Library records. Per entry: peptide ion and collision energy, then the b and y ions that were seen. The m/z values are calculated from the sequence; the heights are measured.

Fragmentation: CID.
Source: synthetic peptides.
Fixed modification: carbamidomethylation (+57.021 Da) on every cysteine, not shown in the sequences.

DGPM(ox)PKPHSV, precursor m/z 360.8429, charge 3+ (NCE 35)
173.06	10	b2
205.12	2	y2
321.65	3	b6++
332.69	59	y6++
406.21	26	y7++
439.23	23	y4
454.74	100	y8++
482.22	12	b9++
483.25	13	y9++
664.38	1	y6

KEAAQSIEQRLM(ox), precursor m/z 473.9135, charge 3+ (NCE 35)
166.05	11	y1
258.14	2	b2
264.64	3	b5++
279.14	16	y2
282.15	4	y4++
308.16	7	b6++
329.18	3	b3
346.67	12	y5++
364.70	24	b7++
400.22	5	b4
403.22	18	y6++
429.22	39	b8++
435.24	14	y3
446.73	9	y7++
493.25	14	b9++
528.28	11	b5
546.28	3	y9++
563.30	47	y4
571.30	35	b10++
615.31	30	b6
627.84	42	b11++
646.32	3	y11++
692.34	100	y5
728.39	16	b7
805.42	3	y6
857.44	2	b8
892.46	2	y7

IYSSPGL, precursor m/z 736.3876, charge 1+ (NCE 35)
277.15	8	b2
286.18	100	y3
373.21	17	y4
451.22	11	b4
460.24	11	y5
548.27	4	b5
605.29	7	b6
623.30	5	y6

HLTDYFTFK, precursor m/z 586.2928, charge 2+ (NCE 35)
234.12	2	b4++
251.15	41	b2
294.18	4	y2
352.20	2	b3
395.23	4	y3
467.22	17	b4
542.30	4	y4
630.29	2	b5
705.36	25	y5
777.36	5	b6
820.39	8	y6
878.40	6	b7
921.44	100	y7
1025.47	7	b8
1034.52	24	y8

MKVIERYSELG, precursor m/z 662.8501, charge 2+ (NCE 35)
260.14	13	b2
318.17	1	y3
359.21	18	b3
405.20	1	y4
427.21	2	y7++
460.75	1	b7++
472.30	8	b4
504.27	6	b8++
533.28	2	y9++
568.79	70	b9++
597.33	23	y10++
601.34	8	b5
625.33	100	b10++
724.36	13	y6
757.44	8	b6
853.41	31	y7
920.50	9	b7
966.49	61	y8
1007.53	9	b8
1065.56	74	y9
1136.58	12	b9
1193.65	2	y10

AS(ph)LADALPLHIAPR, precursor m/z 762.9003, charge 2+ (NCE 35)
272.17	7	y2
343.21	19	y3
352.13	1	b3
402.25	3	y7++
423.16	5	b4
456.29	12	y4
458.79	2	y8++
494.31	3	y9++
535.26	3	b10++
538.19	7	b5
551.82	10	y10++
587.34	4	y11++
591.80	4	b11++
593.35	11	y5
627.32	14	b12++
643.88	18	y12++
675.84	3	b13++
706.44	15	y6
722.31	6	b7
727.38	11	y13++
803.49	100	y7
819.36	3	b8
916.57	18	y8
932.45	2	b9
987.61	21	y9
1069.51	4	b10
1102.64	6	y10
1182.59	7	b11
1253.63	2	b12
1350.68	3	b13